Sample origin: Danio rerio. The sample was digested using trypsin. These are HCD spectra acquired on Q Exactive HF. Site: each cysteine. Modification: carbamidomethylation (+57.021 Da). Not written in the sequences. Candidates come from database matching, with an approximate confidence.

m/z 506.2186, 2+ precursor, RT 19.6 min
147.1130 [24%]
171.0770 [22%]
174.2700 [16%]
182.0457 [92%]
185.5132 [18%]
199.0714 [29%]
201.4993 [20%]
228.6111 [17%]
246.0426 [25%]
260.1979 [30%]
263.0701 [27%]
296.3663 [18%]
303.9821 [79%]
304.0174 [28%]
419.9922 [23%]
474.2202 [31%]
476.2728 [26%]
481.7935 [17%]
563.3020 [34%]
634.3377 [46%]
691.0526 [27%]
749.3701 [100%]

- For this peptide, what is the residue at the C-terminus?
  Lysine, symbol K.

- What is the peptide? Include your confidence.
  DM[+15.9949]DASSELK (confident, 99%)

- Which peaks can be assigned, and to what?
  147.1130: y1
199.0714: b2-CH4SO
260.1979: y2
263.0701: b2
474.2202: parent-CH4SO(2+)
476.2728: y4
563.3020: y5
634.3377: y6
749.3701: y7

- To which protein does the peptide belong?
  ER membrane protein complex subunit 5 (mmgt1, Q6TLE4), residues 69 to 77.

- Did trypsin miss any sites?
  No.